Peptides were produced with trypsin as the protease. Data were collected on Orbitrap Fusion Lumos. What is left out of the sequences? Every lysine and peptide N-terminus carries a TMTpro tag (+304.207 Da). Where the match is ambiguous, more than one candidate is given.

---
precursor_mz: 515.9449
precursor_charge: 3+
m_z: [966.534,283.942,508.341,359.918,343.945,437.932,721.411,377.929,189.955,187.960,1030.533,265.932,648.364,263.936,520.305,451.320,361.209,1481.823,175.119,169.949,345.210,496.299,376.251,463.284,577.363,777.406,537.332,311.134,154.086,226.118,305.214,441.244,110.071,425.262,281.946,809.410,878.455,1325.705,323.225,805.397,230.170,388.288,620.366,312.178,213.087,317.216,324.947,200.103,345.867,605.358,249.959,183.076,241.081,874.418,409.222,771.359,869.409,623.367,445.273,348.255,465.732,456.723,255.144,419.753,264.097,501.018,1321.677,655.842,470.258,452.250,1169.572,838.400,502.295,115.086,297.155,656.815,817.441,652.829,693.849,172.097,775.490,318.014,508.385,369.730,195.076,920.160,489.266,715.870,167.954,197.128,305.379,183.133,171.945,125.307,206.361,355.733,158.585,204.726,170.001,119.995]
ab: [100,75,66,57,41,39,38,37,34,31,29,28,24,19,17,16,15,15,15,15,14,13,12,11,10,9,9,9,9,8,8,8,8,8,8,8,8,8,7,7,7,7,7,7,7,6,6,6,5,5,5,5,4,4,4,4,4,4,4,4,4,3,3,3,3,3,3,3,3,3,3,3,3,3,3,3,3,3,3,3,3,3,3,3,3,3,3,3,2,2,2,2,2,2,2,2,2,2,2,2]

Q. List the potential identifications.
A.
1) ASGQEM[+15.9949]NGK: near certain

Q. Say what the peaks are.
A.
mz,ion
305.214,whole tag
348.255,a1
376.251,b1
445.273,b2-H2O
451.320,y1
463.284,b2
502.295,b3-H2O
508.341,y2
520.305,b3
605.358,y3-NH3
620.366,a4
648.364,b4
777.406,b5